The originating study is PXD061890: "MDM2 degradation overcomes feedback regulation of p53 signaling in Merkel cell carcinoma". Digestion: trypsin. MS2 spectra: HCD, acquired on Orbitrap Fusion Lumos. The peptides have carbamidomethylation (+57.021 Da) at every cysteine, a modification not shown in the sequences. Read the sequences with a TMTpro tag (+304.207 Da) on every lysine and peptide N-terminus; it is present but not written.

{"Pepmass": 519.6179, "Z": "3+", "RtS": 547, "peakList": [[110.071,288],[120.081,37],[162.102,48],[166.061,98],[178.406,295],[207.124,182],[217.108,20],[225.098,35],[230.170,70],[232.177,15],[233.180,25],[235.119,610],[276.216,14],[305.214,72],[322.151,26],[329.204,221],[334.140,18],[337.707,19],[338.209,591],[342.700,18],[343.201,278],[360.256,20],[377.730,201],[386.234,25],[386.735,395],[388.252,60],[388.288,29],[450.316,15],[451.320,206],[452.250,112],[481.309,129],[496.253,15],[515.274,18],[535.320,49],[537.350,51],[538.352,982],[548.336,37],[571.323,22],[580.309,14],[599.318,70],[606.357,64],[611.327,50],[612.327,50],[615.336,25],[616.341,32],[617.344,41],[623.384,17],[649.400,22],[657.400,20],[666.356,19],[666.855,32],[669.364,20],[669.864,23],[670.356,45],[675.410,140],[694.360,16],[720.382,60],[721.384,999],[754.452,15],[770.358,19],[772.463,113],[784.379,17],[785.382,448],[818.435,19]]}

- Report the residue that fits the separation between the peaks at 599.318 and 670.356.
  It works out to 71.038, which fits alanine (A) (residue mass 71.037).

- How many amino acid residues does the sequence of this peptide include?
  Residues: 8.

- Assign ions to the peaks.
  721.384 → b4-CH4SO
538.352 → y2
235.119 → PH internal
338.209 → y3++
785.382 → b4
386.735 → y4++
110.071 → immonium H
329.204 → y3-H2O++
451.320 → y1
377.730 → y4-H2O++
207.124 → PH-CO internal
675.410 → y3
772.463 → y4
452.250 → b1
305.214 → tag ion
599.318 → b2
606.357 → b3-CH4SO
535.320 → b2-CH4SO
670.356 → b3
120.081 → immonium F
225.098 → HS internal
322.151 → PHS internal
571.323 → a2
657.400 → y3-H2O
818.435 → b5-CH4SO
334.140 → FAD internal
754.452 → y4-H2O

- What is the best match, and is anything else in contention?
  1) M[+15.9949]FADPHSK - near certain, 99%